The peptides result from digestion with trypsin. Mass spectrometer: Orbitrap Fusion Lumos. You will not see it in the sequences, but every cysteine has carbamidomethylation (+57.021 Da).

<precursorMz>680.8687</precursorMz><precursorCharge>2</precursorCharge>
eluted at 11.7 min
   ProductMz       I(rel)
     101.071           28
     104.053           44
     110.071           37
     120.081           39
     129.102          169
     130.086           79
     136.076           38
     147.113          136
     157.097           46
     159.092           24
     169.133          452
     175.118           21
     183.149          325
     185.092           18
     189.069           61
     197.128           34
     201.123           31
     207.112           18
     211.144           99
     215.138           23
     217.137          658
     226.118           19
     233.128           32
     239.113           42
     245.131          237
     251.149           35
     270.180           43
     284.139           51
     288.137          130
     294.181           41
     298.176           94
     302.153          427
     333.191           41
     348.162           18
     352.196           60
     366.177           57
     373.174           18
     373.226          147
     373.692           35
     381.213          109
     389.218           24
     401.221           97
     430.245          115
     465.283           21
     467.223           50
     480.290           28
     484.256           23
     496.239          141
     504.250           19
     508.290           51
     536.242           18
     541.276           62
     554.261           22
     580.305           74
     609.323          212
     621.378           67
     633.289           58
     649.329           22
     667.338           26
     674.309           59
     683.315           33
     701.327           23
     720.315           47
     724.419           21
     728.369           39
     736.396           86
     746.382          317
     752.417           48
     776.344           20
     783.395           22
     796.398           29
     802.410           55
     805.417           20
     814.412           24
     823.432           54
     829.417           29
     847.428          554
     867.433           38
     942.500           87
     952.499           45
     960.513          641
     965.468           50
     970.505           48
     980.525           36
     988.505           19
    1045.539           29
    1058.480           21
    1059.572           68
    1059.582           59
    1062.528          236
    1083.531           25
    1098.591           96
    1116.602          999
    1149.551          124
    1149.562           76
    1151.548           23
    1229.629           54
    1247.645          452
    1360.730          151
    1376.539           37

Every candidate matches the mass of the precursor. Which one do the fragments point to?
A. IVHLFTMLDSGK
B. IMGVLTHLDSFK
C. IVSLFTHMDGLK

B (IMGVLTHLDSFK). b and y ions matched in the spectrum: 2 for A, 17 for B and 2 for C.

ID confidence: 0.99
Marked peaks: 1116.602 is y(10) | 217.137 is a(2) | 960.513 is y(8) | 847.428 is y(7) | 1247.645 is y(11) | 302.153 is b(3) | 746.382 is y(6) | 245.131 is b(2) | 609.323 is y(5) | 129.102 is y(1)-H2O | 1360.730 is p | 373.226 is a(4) | 496.239 is y(4) | 147.113 is y(1) | 288.137 is int(MGV) | 381.213 is y(3) | 401.221 is b(4) | 1098.591 is y(10)-H2O | 942.500 is y(8)-H2O | 130.086 is y(1)-NH3 | 189.069 is int(MG) | 352.196 is int(LTH) | 1059.582 is y(9) | 366.177 is int(HLD) | 1229.629 is y(11)-H2O | 284.139 is b(3)-H2O | 467.223 is int(THLD) | 752.417 is b(7) | 157.097 is int(GV) | 104.053 is immonium M | 270.180 is int(GVL) | 239.113 is int(TH) | 294.181 is y(2) | 120.081 is immonium F | 728.369 is y(6)-H2O | 110.071 is immonium H | 980.525 is b(9) | 251.149 is int(HL) | 373.692 is y(6)++ | 197.128 is int(LT-H2O) | 829.417 is y(7)-H2O | 215.138 is int(LT) | 724.419 is a(7) | 465.283 is int(LTHL)